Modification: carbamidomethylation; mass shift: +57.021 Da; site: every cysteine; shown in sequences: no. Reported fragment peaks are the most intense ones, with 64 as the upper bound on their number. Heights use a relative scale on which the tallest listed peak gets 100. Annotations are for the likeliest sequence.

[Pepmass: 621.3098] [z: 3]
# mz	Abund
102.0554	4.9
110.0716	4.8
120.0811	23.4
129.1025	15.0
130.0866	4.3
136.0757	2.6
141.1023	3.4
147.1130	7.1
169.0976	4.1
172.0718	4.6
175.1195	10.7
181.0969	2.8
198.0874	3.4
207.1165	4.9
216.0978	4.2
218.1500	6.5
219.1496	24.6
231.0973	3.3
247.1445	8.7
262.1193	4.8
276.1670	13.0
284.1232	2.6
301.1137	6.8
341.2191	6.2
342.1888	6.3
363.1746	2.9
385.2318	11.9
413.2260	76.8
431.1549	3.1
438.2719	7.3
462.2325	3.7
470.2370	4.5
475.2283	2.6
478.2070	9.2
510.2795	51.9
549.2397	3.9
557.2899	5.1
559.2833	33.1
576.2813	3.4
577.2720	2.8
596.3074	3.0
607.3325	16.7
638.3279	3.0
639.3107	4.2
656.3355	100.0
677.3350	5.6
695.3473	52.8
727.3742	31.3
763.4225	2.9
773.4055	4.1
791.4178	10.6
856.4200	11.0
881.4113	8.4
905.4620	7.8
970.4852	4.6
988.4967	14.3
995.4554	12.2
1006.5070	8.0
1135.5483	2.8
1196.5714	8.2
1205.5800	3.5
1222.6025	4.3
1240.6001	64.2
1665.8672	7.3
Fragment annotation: {"y1": 175.1195, "y2": 276.1670, "y4": 462.2325, "y5": 559.2833, "y6": 656.3355, "y7": 727.3742, "y8": 856.4200, "b3": 342.1888, "b4": 413.2260, "b4 2+": 207.1165, "b5": 510.2795, "b6": 607.3325, "b8": 791.4178, "b9": 905.4620, "b10": 1006.5070, "b11": 1135.5483, "y6-H2O": 638.3279, "y6-NH3": 639.3107, "b8-H2O": 773.4055, "b10-H2O": 988.4967, "a4": 385.2318, "a8": 763.4225, "int AP-CO": 141.1023, "int AP": 169.0976, "int NT-H2O": 198.0874, "int NT": 216.0978, "int TE": 231.0973, "int PGE": 284.1232, "Imm-E": 102.0554}
Peptide matches:
* RNAAPPPSNTEAPPGETR (almost certain, 99%)
Mods: none; Backbone bonds with an ion: 13 of 17; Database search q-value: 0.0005; Source protein: ATP-dependent RNA helicase DDX24 (DDX24, Q9GZR7); Taxon: Homo sapiens; Stretches of unproven order: R1-A3, P7-S8, G15-E16

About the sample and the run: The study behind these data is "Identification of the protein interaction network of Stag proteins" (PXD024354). Organism(s): Homo sapiens. The sample: strain: HCT116 RAD21-mAID-mClover OsTIR1; material: chromatin-bound protein immunoprecipitate. Proteolysis: trypsin. The instrument in this experiment was Q Exactive. These are deconvoluted peaks, so an ion of higher charge, the precursor included, can appear at its 1+ m/z.